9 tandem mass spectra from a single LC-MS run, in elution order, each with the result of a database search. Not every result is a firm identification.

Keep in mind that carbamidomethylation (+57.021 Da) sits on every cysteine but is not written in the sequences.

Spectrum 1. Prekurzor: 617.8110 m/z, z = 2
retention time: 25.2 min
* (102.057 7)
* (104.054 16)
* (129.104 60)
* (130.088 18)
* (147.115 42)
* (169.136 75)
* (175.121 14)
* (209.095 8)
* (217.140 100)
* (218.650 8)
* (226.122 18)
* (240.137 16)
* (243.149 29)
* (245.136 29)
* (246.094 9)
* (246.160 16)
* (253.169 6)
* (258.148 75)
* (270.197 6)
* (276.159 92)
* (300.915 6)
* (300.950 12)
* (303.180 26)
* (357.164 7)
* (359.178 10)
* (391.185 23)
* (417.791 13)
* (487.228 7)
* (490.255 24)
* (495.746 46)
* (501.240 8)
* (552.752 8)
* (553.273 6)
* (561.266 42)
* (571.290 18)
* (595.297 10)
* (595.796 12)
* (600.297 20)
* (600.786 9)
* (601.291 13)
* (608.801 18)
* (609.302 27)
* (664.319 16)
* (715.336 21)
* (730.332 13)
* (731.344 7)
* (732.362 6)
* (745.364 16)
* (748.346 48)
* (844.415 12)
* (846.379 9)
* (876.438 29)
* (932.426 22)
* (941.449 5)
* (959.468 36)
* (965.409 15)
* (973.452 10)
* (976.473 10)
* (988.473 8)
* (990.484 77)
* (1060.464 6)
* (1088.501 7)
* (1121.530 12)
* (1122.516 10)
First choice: LMNKEEVDEK
Est. probability: 99%
Fragment annotation:
| m/z | ion |
|---|---|
| 102.057 | imm E |
| 104.054 | imm M |
| 129.104 | y1-H2O |
| 130.088 | y1-NH3 |
| 147.115 | y1 |
| 217.140 | a2 |
| 243.149 | internal-NK |
| 245.136 | b2 |
| 246.094 | internal-MN |
| 258.148 | y2-H2O |
| 276.159 | y2 |
| 359.178 | b3 |
| 391.185 | y3 |
| 487.228 | y8-NH3^2 |
| 490.255 | y4 |
| 495.746 | y8^2 |
| 552.752 | y9-NH3^2 |
| 561.266 | y9^2 |
| 601.291 | y5-H2O |
| 608.801 | parent-H2O^2 |
| 609.302 | parent-NH3^2 |
| 730.332 | y6-H2O |
| 745.364 | b6 |
| 748.346 | y6 |
| 876.438 | y7 |
| 941.449 | b8-H2O |
| 959.468 | b8 |
| 973.452 | y8-NH3 |
| 990.484 | y8 |
| 1088.501 | b9 |
| 1121.530 | y9 |
Apparently also in the isolation window: LRGEDTMEQR, charge 2, m/z 617.80; its peaks: y1 175.121, b2 270.197, y2 303.180, b5 571.290, y5 664.319, b8 932.426, y8 965.409

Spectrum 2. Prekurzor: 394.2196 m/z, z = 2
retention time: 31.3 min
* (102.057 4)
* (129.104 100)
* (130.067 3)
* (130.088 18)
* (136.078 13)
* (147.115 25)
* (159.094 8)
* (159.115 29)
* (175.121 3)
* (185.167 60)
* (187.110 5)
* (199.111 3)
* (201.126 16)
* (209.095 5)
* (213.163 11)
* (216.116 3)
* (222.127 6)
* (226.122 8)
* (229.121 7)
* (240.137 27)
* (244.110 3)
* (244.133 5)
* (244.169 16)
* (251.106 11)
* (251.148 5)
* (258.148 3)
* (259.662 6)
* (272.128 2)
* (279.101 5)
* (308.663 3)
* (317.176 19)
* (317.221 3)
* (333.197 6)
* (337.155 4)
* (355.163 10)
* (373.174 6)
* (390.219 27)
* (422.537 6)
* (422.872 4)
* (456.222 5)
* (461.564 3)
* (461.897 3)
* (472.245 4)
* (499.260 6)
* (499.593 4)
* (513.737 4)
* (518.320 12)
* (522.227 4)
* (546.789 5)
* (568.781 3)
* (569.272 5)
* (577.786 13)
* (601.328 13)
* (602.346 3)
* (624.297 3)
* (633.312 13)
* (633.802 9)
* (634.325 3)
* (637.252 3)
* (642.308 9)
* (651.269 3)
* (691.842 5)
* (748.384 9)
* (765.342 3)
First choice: SVDIEPK
Est. probability: 75%
Fragment annotation:
| m/z | ion |
|---|---|
| 130.088 | y1-NH3 |
| 147.115 | y1 |
| 159.115 | a2 |
| 187.110 | b2 |
| 244.169 | y2 |
| 601.328 | y5 |

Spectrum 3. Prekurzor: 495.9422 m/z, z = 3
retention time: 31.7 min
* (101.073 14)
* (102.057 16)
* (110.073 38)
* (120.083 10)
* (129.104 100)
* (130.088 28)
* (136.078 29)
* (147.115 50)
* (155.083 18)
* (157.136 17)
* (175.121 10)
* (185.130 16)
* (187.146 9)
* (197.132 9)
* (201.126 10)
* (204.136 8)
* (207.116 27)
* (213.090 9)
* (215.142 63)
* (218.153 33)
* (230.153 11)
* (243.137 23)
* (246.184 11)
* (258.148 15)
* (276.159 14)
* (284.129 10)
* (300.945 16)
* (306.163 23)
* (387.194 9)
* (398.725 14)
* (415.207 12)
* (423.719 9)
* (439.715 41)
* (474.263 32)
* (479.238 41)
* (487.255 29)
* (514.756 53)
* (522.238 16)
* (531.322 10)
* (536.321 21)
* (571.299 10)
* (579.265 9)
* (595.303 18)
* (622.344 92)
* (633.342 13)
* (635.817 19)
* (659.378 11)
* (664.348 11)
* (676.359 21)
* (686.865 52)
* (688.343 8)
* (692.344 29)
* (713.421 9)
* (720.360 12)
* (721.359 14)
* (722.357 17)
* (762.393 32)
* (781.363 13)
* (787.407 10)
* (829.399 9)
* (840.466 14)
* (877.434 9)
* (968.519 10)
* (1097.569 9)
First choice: LEGDTTRPLVQEK
Est. probability: 99%
Fragment annotation:
| m/z | ion |
|---|---|
| 101.073 | imm Q |
| 102.057 | imm E |
| 129.104 | y1-H2O |
| 130.088 | y1-NH3 |
| 147.115 | y1 |
| 215.142 | a2 |
| 243.137 | b2 |
| 258.148 | y2-H2O |
| 276.159 | y2 |
| 387.194 | b7^2 |
| 536.321 | y9^2 |
| 622.344 | y11^2 |
| 686.865 | y12^2 |
| 713.421 | y6 |

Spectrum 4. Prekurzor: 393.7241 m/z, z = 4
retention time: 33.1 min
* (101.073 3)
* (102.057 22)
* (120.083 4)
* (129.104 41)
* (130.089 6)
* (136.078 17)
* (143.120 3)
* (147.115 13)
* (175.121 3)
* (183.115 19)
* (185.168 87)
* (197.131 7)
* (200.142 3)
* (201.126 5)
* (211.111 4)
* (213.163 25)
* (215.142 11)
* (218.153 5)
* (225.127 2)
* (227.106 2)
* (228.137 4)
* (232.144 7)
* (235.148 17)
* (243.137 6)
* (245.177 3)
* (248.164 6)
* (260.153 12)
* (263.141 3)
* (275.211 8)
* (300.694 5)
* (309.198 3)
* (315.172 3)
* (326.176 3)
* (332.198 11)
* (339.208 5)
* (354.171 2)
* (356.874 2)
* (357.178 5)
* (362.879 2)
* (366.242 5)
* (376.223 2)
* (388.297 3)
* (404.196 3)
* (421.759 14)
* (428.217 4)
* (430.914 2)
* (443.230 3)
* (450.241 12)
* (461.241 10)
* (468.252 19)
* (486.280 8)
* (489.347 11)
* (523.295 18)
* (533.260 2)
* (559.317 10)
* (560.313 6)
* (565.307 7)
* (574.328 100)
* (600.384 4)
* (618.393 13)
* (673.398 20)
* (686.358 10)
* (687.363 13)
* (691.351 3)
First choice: EVKEPEEIETIKK
Est. probability: 99%
Fragment annotation:
| m/z | ion |
|---|---|
| 102.057 | a1 |
| 129.104 | y1-H2O |
| 130.089 | y1-NH3 |
| 147.115 | y1 |
| 201.126 | a2 |
| 211.111 | b2-H2O |
| 245.177 | y4^2 |
| 275.211 | y2 |
| 300.694 | y5-H2O^2 |
| 339.208 | b3-H2O |
| 362.879 | y9^3 |
| 366.242 | y6^2 |
| 388.297 | y3 |
| 421.759 | y7-H2O^2 |
| 468.252 | b4-H2O |
| 486.280 | y8-H2O^2 |
| 489.347 | y4 |
| 533.260 | b9-H2O^2 |
| 565.307 | b5-H2O |
| 600.384 | y5-H2O |
| 618.393 | y5 |

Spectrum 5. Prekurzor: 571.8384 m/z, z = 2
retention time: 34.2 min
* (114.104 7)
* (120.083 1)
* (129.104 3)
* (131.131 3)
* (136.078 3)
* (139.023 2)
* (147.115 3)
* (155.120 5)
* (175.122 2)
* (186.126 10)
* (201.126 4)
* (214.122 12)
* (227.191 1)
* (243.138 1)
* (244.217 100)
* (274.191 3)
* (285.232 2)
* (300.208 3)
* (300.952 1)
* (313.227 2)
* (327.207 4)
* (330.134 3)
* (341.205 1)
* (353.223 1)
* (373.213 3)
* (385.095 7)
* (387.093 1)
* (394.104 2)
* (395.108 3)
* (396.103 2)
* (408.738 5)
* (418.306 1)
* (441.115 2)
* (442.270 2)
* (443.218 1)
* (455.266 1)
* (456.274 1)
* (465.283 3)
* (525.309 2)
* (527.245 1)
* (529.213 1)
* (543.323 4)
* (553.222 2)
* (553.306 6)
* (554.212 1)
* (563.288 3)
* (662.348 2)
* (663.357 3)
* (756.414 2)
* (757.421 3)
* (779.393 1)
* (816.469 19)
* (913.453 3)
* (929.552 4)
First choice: NVLPSESLKR
Est. probability: 85%
Fragment annotation:
| m/z | ion |
|---|---|
| 175.122 | y1 |
| 186.126 | a2 |
| 214.122 | b2 |
| 327.207 | b3 |
| 408.738 | y7^2 |
| 456.274 | y8-H2O^2 |
| 465.283 | y8^2 |
| 816.469 | y7 |
| 929.552 | y8 |

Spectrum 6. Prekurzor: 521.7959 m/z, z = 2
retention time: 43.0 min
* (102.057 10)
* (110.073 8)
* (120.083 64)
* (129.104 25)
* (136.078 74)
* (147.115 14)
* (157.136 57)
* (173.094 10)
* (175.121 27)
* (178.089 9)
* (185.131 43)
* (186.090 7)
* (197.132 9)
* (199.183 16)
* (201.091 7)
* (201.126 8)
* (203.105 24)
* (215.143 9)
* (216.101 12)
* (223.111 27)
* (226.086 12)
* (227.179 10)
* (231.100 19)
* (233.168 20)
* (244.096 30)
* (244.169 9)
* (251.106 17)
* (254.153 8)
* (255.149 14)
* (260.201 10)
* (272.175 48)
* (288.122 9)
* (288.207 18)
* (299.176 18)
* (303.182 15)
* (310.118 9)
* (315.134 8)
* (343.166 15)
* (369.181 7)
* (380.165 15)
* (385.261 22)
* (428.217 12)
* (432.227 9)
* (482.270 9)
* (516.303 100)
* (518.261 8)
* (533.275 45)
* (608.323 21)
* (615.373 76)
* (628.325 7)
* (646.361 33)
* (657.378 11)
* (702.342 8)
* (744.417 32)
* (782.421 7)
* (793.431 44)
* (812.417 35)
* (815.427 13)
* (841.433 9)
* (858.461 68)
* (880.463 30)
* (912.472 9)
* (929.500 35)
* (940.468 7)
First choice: LANEVMIPR
Est. probability: 99%
Fragment annotation:
| m/z | ion |
|---|---|
| 102.057 | imm E |
| 157.136 | a2 |
| 175.121 | y1 |
| 185.131 | b2 |
| 186.090 | internal-AN |
| 216.101 | internal-NE-CO |
| 226.086 | internal-NE-H2O |
| 244.096 | internal-NE |
| 255.149 | y2-NH3 |
| 272.175 | y2 |
| 299.176 | b3 |
| 315.134 | internal-ANE |
| 343.166 | internal-NEV |
| 385.261 | y3 |
| 428.217 | b4 |
| 516.303 | y4 |
| 615.373 | y5 |
| 744.417 | y6 |
| 841.433 | y7-NH3 |
| 858.461 | y7 |
| 912.472 | y8-NH3 |
| 929.500 | y8 |
Apparently also in the isolation window: YSFLTEQR, charge 2, m/z 522.27; its peaks: b2 251.106, y2 303.182, y3 432.227, y4 533.275, y5 646.361, y6 793.431, y7 880.463

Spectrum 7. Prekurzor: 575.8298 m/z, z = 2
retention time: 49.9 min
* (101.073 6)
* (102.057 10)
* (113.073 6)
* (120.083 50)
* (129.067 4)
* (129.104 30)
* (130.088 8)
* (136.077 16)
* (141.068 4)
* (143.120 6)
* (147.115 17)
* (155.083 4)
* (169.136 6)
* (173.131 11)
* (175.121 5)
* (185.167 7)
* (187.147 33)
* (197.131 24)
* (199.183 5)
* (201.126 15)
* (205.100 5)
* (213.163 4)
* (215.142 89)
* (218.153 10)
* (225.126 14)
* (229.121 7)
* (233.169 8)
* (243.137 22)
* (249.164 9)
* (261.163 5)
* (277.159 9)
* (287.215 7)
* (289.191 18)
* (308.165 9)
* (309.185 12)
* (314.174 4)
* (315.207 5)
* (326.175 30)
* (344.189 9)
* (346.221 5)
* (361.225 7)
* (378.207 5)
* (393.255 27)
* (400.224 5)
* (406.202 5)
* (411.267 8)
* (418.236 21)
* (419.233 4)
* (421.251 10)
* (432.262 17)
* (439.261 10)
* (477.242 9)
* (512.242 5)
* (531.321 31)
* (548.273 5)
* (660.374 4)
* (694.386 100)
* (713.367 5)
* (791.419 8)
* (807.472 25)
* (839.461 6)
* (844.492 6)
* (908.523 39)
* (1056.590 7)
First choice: ELTIYIEAAK
Est. probability: 99%
Fragment annotation:
| m/z | ion |
|---|---|
| 102.057 | a1 |
| 129.104 | y1-H2O |
| 130.088 | y1-NH3 |
| 136.077 | imm Y |
| 147.115 | y1 |
| 201.126 | y2-NH3 |
| 215.142 | a2 |
| 218.153 | y2 |
| 225.126 | b2-H2O |
| 243.137 | b2 |
| 249.164 | internal-IY-CO |
| 277.159 | internal-IY |
| 289.191 | y3 |
| 314.174 | internal-IEA |
| 326.175 | b3-H2O |
| 344.189 | b3 |
| 378.207 | internal-TIY |
| 400.224 | y4-H2O |
| 406.202 | internal-YIE |
| 418.236 | y4 |
| 439.261 | b4-H2O |
| 477.242 | internal-YIEA |
| 531.321 | y5 |
| 694.386 | y6 |
| 807.472 | y7 |
| 908.523 | y8 |
Apparently also in the isolation window: KNEM[Oxidation]INNFIKPGLEDLAVSR, charge 4, m/z 576.81; its peaks: y1 175.121, y3 361.225, y4 432.262, y6 660.374, y10 1056.590

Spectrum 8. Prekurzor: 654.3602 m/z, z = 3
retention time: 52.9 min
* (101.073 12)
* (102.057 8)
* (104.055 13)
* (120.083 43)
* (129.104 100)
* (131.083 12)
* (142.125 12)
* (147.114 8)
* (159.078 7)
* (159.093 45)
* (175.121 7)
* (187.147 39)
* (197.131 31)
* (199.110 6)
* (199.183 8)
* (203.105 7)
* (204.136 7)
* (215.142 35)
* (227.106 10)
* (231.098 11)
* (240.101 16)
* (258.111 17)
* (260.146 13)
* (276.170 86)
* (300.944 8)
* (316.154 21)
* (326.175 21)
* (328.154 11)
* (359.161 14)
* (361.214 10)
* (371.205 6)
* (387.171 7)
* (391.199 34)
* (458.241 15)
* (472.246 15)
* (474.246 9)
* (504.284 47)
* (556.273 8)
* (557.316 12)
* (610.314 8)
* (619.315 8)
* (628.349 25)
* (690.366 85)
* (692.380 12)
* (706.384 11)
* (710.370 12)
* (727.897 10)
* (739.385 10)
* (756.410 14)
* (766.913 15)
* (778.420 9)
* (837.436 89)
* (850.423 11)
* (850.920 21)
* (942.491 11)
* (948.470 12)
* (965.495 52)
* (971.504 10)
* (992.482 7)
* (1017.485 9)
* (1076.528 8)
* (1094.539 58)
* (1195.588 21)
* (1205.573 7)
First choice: SDLIILSGGLGPTKDDMTK
Est. probability: 90%
Fragment annotation:
| m/z | ion |
|---|---|
| 104.055 | imm M |
| 129.104 | y1-H2O |
| 147.114 | y1 |
| 316.154 | b3 |
| 610.314 | y12^2 |
| 710.370 | y14^2 |
| 766.913 | y15^2 |
| 992.482 | y9 |
Apparently also in the isolation window: LTEQFWLDTR, charge 2, m/z 654.84; its peaks: y1 175.121, b2 215.142, y2 276.170, y3 391.199, b4 472.246, y4 504.284, b5 619.315, y5 690.366, y6 837.436, y7 965.495, y8 1094.539, y9 1195.588

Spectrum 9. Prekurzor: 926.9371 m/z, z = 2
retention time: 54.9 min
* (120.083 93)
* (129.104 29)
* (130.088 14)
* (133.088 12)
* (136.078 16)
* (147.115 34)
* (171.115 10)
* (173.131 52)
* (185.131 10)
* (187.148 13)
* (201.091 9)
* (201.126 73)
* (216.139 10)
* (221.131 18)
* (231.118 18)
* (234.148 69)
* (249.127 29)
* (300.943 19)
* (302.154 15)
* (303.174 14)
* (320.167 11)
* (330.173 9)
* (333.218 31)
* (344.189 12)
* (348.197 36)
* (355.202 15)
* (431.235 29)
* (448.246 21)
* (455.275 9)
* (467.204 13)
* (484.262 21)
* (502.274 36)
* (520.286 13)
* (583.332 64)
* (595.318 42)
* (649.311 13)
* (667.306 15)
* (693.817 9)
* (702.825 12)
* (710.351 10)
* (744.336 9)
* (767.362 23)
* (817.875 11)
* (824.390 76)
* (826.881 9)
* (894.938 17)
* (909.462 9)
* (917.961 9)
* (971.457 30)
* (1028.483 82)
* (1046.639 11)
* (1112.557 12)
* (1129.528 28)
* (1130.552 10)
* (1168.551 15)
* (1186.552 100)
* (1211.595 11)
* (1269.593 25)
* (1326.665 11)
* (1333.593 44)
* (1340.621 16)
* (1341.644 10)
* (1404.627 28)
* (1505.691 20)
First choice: SLFTAM[Oxidation]GTGFGGDFDVSK
Est. probability: 99%
Fragment annotation:
| m/z | ion |
|---|---|
| 120.083 | imm F |
| 129.104 | y1-H2O |
| 130.088 | y1-NH3 |
| 147.115 | y1 |
| 173.131 | a2 |
| 201.126 | b2 |
| 216.139 | y2-H2O |
| 221.131 | internal-FT-CO |
| 231.118 | internal-FT-H2O |
| 234.148 | y2 |
| 249.127 | internal-FT |
| 302.154 | internal-FTA-H2O |
| 320.167 | internal-FTA |
| 333.218 | y3 |
| 348.197 | b3 |
| 431.235 | b4-H2O |
| 448.246 | y4 |
| 467.204 | internal-FTAM[Oxidation] |
| 502.274 | b5-H2O |
| 520.286 | b5 |
| 595.318 | y5 |
| 649.311 | b6-H2O |
| 667.306 | y13^2 |
| 693.817 | y14-H2O^2 |
| 702.825 | y14^2 |
| 710.351 | y6 |
| 744.336 | y15-H2O^2 |
| 767.362 | y7 |
| 817.875 | y16-H2O^2 |
| 824.390 | y8 |
| 826.881 | y16^2 |
| 894.938 | parent-CH4SO^2 |
| 971.457 | y9 |
| 1028.483 | y10 |
| 1129.528 | y11 |
| 1168.551 | y12-H2O |
| 1186.552 | y12 |
| 1269.593 | y13-CH4SO |
| 1333.593 | y13 |
| 1340.621 | y14-CH4SO |
| 1404.627 | y14 |

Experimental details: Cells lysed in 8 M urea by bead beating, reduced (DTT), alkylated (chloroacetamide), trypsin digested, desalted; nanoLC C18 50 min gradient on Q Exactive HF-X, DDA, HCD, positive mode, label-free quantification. Sample conditions: material: bacterial cells; medium: meat simulation medium; time: exponential growth phase. Peptides were generated by digestion with trypsin. Mass spectrometer Q Exactive HF-X, fragmentation HCD.